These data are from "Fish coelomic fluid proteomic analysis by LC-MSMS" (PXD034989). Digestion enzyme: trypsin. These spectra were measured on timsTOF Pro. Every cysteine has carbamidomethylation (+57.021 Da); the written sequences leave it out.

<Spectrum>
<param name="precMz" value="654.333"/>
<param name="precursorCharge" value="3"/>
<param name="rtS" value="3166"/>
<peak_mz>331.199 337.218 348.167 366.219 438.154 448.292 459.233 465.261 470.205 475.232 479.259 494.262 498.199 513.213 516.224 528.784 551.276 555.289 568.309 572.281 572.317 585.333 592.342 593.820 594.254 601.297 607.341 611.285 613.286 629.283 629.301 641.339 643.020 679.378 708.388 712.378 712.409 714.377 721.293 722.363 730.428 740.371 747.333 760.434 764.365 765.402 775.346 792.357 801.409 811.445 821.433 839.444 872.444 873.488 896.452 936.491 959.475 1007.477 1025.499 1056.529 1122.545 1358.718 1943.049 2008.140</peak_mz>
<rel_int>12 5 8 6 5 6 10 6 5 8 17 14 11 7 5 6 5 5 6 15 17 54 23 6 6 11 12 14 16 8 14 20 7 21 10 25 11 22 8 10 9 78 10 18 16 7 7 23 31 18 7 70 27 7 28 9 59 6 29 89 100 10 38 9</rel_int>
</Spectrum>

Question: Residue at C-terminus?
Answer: Lysine, symbol K.

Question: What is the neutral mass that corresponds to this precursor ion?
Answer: 1959.977 Da, which is the difference m/z − 1.00728 multiplied by 3.

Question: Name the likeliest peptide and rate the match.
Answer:
* KVCSPPAVPEGMTLYPSK (prob. 99%)

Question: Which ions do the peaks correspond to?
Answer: 1122.545 [b11]; 740.371 [b7]; 839.444 [b8]; 1025.499 [y9]; 896.452 [y8]; 712.378 [a7]; 811.445 [a8]; 572.281 [b5]; 494.262 [y4]; 331.199 [y3]; 607.341 [y5]; 722.363 [b7-H2O]; 708.388 [y6]; 936.491 [b9]; 475.232 [b4]; 821.433 [b8-H2O]; 1007.477 [y9-H2O]; 551.276 [int. PAVPEG]

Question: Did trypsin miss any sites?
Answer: It contains 1, located after K1.

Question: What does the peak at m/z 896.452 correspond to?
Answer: The ion y8 accounts for m/z 896.452: the last 8 residues (GMTLYPSK), charge 1+.